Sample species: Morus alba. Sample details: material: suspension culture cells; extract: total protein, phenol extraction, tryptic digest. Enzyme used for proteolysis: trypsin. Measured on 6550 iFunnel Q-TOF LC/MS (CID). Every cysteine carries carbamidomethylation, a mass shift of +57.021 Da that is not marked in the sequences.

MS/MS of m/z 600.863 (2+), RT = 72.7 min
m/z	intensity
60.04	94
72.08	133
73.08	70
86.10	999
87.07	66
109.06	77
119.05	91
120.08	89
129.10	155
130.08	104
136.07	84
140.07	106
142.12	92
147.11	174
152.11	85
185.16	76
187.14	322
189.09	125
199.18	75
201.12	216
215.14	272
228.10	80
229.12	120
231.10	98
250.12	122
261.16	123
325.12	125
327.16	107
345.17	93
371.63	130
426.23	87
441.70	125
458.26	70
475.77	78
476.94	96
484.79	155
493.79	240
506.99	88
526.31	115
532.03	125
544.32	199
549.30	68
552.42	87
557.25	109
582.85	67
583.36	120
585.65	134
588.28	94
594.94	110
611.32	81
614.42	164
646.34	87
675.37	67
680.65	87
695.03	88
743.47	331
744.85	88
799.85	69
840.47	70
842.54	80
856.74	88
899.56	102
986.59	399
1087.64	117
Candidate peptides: {"LTSGVEGLALLK": "secure, 99%"}
Molecular formula: C54H97N13O17 | Explained intensity: 51% | Cleavages seen: 7 of 11 | Observed mass: 1199.711 Da
Fragment matches: 86.10 = immonium L/I | 986.59 = y10 | 743.47 = y7 | 187.14 = a2 | 215.14 = b2 | 493.79 = y10²⁺ | 201.12 = int VE-CO | 544.32 = y11²⁺ | 147.11 = y1 | 614.42 = y6 | 129.10 = y1-H2O | 484.79 = y10-H2O²⁺ | 72.08 = immonium V | 229.12 = int VE | 1087.64 = y11 | 899.56 = y9 | 60.04 = immonium S | 842.54 = y8 | 458.26 = b5